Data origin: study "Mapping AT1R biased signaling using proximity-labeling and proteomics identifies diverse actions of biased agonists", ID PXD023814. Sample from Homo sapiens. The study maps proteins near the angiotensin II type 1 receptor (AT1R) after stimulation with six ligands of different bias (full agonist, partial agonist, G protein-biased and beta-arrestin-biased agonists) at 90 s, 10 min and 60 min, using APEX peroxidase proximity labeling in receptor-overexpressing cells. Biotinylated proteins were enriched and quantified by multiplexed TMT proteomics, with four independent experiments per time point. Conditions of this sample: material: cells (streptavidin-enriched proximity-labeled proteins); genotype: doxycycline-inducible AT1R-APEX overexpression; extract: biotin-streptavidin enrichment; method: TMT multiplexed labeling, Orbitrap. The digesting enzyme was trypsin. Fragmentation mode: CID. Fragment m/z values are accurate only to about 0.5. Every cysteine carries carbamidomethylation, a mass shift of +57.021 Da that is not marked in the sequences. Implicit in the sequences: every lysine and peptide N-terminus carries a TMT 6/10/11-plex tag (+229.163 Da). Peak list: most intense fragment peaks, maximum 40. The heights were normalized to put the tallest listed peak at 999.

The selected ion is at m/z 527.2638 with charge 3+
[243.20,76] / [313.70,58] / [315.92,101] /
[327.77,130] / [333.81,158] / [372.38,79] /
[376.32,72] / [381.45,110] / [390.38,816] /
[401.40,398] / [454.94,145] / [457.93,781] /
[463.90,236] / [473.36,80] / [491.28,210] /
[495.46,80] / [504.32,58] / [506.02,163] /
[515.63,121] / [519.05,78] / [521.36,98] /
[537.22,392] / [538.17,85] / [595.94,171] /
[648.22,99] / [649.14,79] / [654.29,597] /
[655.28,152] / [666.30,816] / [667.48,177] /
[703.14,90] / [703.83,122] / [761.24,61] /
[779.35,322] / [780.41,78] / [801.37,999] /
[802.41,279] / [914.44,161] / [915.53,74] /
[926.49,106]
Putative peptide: NFYFLEM[Oxidation]NTR
How sure: near certain, 99%
Chemical formula: C69[13C]4H107N16[15N]O20S | Explained intensity: 86% | Cleavages seen: 7 of 9 | From protein: Propionyl-CoA carboxylase alpha chain, mitochondrial (PCCA, P05165) | Species: Homo sapiens | Stretches of unproven order: N1-F2, N8-T9
Explained peaks: 327.77 b3^2, 333.81 y5^2, 390.38 y6^2, 401.40 b4^2, 454.94 y7-H2O^2, 457.93 b5^2, 463.90 y7^2, 473.36 b2-H2O, 491.28 b2, 521.36 prec-H2O^3, 537.22 y4, 538.17 y4 13C, 595.94 b7^2, 648.22 y5-H2O, 654.29 b3, 655.28 b3 13C, 666.30 y5, 667.48 y5 13C, 703.83 b9^2, 779.35 y6, 780.41 y6 13C, 801.37 b4, 802.41 b4 13C, 914.44 b5, 915.53 b5 13C, 926.49 y7